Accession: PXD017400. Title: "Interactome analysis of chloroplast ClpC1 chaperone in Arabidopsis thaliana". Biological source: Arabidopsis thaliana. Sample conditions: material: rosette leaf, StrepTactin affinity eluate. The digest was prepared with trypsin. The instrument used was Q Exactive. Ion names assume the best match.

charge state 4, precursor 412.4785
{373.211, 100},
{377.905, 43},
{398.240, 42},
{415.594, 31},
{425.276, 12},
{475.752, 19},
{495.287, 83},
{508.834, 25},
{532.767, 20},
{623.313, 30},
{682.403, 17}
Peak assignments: y4 398.240, y5 495.287, y10 2+ 532.767
Sequence: LKELVDYGPHPPPGK
Certainty: 60%
Lower-ranked matches: none found
Neutral mass: 1645.885 Da